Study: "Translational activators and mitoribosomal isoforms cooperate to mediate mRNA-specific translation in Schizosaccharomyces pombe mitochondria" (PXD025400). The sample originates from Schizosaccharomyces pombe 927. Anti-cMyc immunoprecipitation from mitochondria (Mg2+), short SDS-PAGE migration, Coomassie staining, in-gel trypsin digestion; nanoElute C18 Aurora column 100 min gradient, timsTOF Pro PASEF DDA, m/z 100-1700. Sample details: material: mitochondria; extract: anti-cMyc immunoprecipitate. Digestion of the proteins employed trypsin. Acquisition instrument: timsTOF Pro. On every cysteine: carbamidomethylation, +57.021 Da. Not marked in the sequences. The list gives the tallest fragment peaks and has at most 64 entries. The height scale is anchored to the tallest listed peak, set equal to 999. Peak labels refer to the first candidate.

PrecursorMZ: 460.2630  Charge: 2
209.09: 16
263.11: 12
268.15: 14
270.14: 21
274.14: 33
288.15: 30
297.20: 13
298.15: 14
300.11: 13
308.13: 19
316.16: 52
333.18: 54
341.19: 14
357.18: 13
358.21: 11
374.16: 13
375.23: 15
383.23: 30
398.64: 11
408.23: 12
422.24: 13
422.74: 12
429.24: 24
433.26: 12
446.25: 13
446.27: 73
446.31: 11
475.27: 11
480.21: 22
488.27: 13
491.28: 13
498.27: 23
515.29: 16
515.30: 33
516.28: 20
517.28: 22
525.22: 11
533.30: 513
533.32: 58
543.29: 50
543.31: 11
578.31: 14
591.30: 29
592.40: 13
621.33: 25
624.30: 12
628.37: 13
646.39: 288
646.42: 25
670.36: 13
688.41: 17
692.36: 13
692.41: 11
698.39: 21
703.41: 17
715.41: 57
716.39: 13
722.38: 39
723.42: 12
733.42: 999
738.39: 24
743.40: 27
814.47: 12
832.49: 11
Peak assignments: {"733.42": "y7+", "533.30": "y5+", "646.39": "y6+", "446.27": "y4+", "715.41": "y7-H2O+", "333.18": "y3+", "316.16": "y3-NH3+", "274.14": "b3+", "288.15": "int SLS", "429.24": "y4-NH3+", "270.14": "int SLS-H2O", "516.28": "y5-NH3+", "515.29": "y5-H2O+", "716.39": "y7-NH3+", "358.21": "y7-H2O++", "832.49": "y8+"}
Ranked matches:
- SVSLSLSAR, 99%
Molecular formula: C38H70N12O14
Theoretical neutral mass: 918.5134 Da
Bonds covered: 6 of 8
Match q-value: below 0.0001
Protein match: SAM50-like protein SPAC17C9.06 (SPAC17C9.06, Q10478)
Residues: 323-331
Protein's organism: Schizosaccharomyces pombe
Stretches of unproven order: S7-R9